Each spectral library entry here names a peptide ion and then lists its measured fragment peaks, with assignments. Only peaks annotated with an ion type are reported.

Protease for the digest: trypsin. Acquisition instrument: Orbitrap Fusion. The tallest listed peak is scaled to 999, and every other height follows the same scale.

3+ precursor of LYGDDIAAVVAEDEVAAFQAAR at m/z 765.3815
171.11,82 [AV internal] 175.12,103 [y1] 201.09,43 [AE internal] 227.07,55 [ED-H2O internal] 245.08,174 [ED internal] 246.16,83 [y2] 249.16,97 [a2] 300.15,62 [DIA internal] 316.11,99 [AED internal] 317.19,140 [y3]
374.12,47 [EDE internal] 415.18,100 [DDIA internal] 445.15,69 [AEDE internal] 445.25,189 [y4] 451.15,37 [YGDD internal] 546.22,44 [b5-H2O] 592.32,479 [y5] 663.36,739 [y6] 677.31,89 [b6] 730.33,38 [b7-H2O]
734.39,999 [y7] 748.34,112 [b7] 819.38,217 [b8] 833.46,314 [y8] 890.46,57 [a9] 918.45,410 [b9] 962.50,135 [y9] 999.51,43 [b10-H2O] 1017.52,180 [b10] 1206.57,137 [y11]
1217.60,48 [b12] 1277.61,150 [y12] 1376.68,49 [y13] 1461.66,124 [b14]
Confidence: firm

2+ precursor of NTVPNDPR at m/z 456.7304
175.12,41 [y1] 188.10,100 [a2] 198.09,160 [b2-H2O] 199.07,12 [b2-NH3] 212.10,15 [PN internal] 216.10,216 [b2] 254.16,15 [y2-H2O] 255.15,23 [y2-NH3] 272.17,999 [y2] 297.16,173 [b3-H2O]
299.65,48 [y5++] 315.17,65 [b3] 327.13,144 [PND internal] 426.20,19 [VPND internal] 501.24,10 [y4] 581.27,12 [y5-NH3] 598.29,479 [y5] 697.36,85 [y6]
Confidence: firm

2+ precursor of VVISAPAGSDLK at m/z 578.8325
129.10,23 [y1-H2O] 130.09,11 [y1-NH3] 147.11,24 [y1] 169.10,10 [AP internal] 171.15,692 [a2] 173.13,21 [IS-CO internal] 183.11,57 [IS-H2O internal] 185.16,34 [VI-CO internal] 199.14,714 [b2] 201.12,68 [IS internal]
213.16,36 [VI internal] 240.13,45 [APA internal] 254.15,118 [ISA-H2O internal] 260.20,58 [y2] 272.16,14 [ISA internal] 282.18,23 [VIS-H2O internal] 300.19,15 [VIS internal] 312.23,90 [b3] 344.19,129 [y7++] 357.21,63 [y3-H2O]
371.23,25 [VISA internal] 375.22,24 [y3] 379.71,59 [y8++] 381.25,50 [b4-H2O] 399.26,31 [b4] 428.18,115 [PAGSD internal] 442.30,18 [a5] 452.29,51 [b5-H2O] 462.25,13 [y4] 470.30,22 [b5]
470.76,11 [y10-H2O++] 479.76,40 [y10++] 519.28,64 [y5] 541.26,33 [PAGSDL internal] 590.31,44 [y6] 669.36,48 [y7-H2O] 687.37,999 [y7] 758.40,272 [y8] 827.42,21 [y9-H2O] 845.44,720 [y9]
940.51,26 [y10-H2O] 958.52,709 [y10] 1057.59,28 [y11]
Confidence: firm

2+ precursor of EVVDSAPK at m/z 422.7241
102.05,37 [a1] 129.10,101 [y1-H2O] 130.09,46 [y1-NH3] 147.11,115 [y1] 169.10,40 [AP internal] 171.15,20 [VV-CO internal] 185.06,18 [DS-H2O internal] 187.11,65 [VD-CO internal] 199.14,11 [VV internal] 201.12,558 [a2]
203.07,28 [DS internal] 211.11,141 [b2-H2O] 215.10,176 [VD internal] 226.15,147 [y2-H2O] 229.12,104 [b2] 244.17,971 [y2] 256.09,29 [DSA-H2O internal] 274.10,12 [DSA internal] 284.12,50 [VDS-H2O internal] 299.66,52 [y6-H2O++]
302.13,44 [VDS internal] 308.67,124 [y6++] 310.18,80 [b3-H2O] 315.20,153 [y3] 373.17,12 [VDSA internal] 384.22,10 [y4-H2O] 402.23,547 [y4] 425.20,31 [b4-H2O] 499.25,100 [y5-H2O] 512.23,15 [b5-H2O]
517.26,999 [y5] 598.32,38 [y6-H2O] 616.33,657 [y6] 715.39,19 [y7]
Confidence: firm